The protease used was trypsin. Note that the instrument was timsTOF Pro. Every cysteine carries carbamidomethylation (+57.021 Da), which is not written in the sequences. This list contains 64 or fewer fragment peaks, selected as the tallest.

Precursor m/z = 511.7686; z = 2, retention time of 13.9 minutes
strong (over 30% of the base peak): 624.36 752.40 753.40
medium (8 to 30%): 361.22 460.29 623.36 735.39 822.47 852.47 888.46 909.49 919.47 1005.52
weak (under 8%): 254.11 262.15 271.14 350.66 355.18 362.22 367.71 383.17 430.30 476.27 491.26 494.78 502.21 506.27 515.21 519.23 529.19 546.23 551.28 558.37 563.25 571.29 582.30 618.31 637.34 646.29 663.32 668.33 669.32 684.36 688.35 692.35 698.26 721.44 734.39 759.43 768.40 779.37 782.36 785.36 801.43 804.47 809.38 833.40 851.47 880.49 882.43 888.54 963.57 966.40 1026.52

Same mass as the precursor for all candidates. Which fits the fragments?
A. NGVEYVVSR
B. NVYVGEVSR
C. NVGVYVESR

Candidate A, NGVEYVVSR. The counts of b and y ions that match are 8 for A, 2 for B and 3 for C.

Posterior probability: 99%
Fragment annotation: 254.11 is b3-NH3+, 262.15 is y2+, 271.14 is b3+, 361.22 is y3+, 460.29 is y4+, 491.26 is internal VEYV, 546.23 is b5-NH3+, 563.25 is b5+, 623.36 is y5+, 734.39 is y6-H2O+, 752.40 is y6+, 851.47 is y7+